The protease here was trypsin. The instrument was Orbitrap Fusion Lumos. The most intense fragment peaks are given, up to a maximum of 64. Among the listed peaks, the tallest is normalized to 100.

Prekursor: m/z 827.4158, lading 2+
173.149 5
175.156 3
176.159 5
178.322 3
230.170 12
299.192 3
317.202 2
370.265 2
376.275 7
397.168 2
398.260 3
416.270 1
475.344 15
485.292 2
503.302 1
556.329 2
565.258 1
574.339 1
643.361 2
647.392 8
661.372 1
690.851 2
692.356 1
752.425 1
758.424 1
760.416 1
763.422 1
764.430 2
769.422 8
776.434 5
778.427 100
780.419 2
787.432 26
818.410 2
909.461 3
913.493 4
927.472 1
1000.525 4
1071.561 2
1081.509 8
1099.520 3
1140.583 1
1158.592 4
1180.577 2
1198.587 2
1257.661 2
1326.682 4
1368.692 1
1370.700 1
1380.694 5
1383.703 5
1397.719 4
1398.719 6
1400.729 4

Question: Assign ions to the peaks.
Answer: cleaved tag (230.170), y1 (376.275), b1 (397.168), b2-H3PO4 (398.260), y2 (475.344), b3-H3PO4 (485.292), b4-H3PO4 (556.329), b3-H2O (565.258), b5-H3PO4 (643.361), y4 (647.392), y5-H2O (758.424), y5 (776.434), precursor-H3PO4++ (778.427), b6-H3PO4 (780.419), precursor-H2O++ (818.410), b7-H3PO4 (909.461), y6 (913.493), y7 (1000.525), y8 (1071.561), b9-H3PO4 (1081.509), y9-H2O (1140.583), y9 (1158.592), b10-H3PO4 (1180.577), y10 (1257.661)

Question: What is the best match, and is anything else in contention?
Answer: (+229.16)-S(+79.97)VSASHEGDVK(+229.16)
Probability: 0.95

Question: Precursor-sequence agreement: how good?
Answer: The theoretical value, m/z 827.4161, yields a relative error of -0.4 ppm.

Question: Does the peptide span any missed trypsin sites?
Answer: No.